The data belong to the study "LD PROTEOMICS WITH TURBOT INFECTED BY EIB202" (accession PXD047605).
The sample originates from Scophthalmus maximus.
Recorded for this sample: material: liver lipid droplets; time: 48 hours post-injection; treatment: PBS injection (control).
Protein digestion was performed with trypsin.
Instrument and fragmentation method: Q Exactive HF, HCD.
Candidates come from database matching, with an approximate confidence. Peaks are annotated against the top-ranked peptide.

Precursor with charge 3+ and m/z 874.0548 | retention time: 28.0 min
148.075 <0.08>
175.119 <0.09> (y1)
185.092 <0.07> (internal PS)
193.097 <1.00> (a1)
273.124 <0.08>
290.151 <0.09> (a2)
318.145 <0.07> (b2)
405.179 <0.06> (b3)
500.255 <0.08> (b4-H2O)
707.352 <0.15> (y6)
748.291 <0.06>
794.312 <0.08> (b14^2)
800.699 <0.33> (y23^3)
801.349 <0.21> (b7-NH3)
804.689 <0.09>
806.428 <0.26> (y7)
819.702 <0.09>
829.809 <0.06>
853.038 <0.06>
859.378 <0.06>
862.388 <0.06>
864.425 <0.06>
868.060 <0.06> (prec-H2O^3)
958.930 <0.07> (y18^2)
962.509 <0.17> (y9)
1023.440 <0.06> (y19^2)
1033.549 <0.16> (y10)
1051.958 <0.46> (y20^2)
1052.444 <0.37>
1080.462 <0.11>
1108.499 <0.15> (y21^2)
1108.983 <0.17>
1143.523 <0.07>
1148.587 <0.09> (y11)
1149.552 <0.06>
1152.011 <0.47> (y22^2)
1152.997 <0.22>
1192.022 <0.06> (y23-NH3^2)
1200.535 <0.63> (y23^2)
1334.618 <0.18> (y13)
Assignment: [+57.0215]-YPSIGENNC[+57.0215]GHGEDAGVVC[+57.0215]SATIR (prob. 0.80); other (prob. 0.20)
Precursor neutral mass: 2619.143 Da